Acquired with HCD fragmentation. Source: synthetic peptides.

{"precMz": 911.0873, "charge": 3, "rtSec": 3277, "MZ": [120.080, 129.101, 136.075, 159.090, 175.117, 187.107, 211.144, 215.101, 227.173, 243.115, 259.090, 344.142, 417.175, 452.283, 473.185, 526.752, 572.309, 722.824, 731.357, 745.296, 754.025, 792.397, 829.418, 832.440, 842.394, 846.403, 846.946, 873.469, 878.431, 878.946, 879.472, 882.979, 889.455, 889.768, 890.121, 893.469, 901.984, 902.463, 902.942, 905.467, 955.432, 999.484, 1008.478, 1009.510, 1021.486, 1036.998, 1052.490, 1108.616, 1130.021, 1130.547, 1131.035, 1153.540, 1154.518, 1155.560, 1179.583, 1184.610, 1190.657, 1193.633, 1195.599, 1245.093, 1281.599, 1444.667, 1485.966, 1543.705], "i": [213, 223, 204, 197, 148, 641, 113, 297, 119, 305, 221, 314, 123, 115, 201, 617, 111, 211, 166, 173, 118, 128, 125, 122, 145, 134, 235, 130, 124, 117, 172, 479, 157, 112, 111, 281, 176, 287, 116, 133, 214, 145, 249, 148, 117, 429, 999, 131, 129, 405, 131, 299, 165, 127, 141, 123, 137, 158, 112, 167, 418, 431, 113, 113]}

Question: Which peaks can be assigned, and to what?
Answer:
  1052.49 y9
  187.11 a2
  526.75 y9²⁺
  1444.67 y13
  1037.00 y19²⁺
  1281.60 y12
  344.14 b3
  1153.54 y10
  215.10 b2
  1008.48 y18²⁺
  259.09 int(EE)
  955.43 y8
  120.08 F immonium
  722.82 y13²⁺
  136.08 Y immonium
  473.19 b4
  159.09 W immonium
  745.30 y6
  175.12 y1
  999.48 y18-H2O²⁺
  1130.02 y20²⁺
  417.18 int(GPFD)
  211.14 int(PL)
  1543.71 y14

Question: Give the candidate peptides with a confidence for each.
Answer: DVEEWGPFDLVYGATPPLGHTC[Carbamidomethyl]DR
Confidence in the match: firm, 99%
Could also be: n/a

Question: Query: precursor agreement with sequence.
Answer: Theoretical m/z = 911.0867, thus error = +0.6 ppm.

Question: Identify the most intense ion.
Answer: Identity of m/z 1052.490: y9 - the last 9 residues (PPLGHTCDR), charge 1+.

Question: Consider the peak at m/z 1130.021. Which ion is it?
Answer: For m/z 1130.021, the assignment is y20²⁺: the last 20 residues (WGPFDLVYGATPPLGHTCDR), charge 2+.